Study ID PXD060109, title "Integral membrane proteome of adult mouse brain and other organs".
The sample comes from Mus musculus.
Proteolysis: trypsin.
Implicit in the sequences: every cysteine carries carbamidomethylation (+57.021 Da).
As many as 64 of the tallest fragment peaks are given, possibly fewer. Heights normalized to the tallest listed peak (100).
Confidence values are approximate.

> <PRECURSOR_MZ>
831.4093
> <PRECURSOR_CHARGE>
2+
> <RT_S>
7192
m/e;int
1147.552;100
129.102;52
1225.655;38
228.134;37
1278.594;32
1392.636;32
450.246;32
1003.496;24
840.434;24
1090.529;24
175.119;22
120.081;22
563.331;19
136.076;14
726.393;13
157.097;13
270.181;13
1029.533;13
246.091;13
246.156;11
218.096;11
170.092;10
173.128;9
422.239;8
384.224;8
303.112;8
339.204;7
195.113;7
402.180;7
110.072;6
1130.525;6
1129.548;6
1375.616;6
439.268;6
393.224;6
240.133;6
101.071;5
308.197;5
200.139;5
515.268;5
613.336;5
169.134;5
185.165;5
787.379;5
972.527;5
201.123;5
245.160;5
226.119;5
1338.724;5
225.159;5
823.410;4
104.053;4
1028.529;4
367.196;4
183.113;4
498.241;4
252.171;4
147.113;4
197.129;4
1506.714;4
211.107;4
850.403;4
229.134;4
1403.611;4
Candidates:
#1 GVINMGSYNYLGFAR (prob. 99%)
Mods: none; Formula: C75H112N20O21S; Calculated mass: 1660.8032 Da; Taxon: Mus musculus; Order not shown by the fragments: G1-V2
Annotated peaks: 175.119 [y1], 246.156 [y2], 393.224 [y3], 450.246 [y4], 563.331 [y5], 726.393 [y6], 840.434 [y7], 1003.496 [y8], 1090.529 [y9], 1147.552 [y10], 1278.594 [y11], 1392.636 [y12], 157.097 [b2], 270.181 [b3], 384.224 [b4], 515.268 [b5], 823.410 [y7-17], 1129.548 [y10-18], 1130.525 [y10-17], 1375.616 [y12-17], 252.171 [b3-18], 367.196 [b4-17], 498.241 [b5-17], 129.102 [a2], 200.139 [internal IN-28], 218.096 [internal NM-28], 228.134 [internal IN], 246.091 [internal NM], 303.112 [internal NMG], 104.053 [imm(M)], 120.081 [imm(F)], 136.076 [imm(Y)]
Apparently also in the isolation window: SLKDEDVLQKLPVGTTATLYFR (3+, m/z 832.12): 201.123 [b2], 787.379 [b7], 1028.529 [b9], 1029.533 [y9], 1225.655 [y11]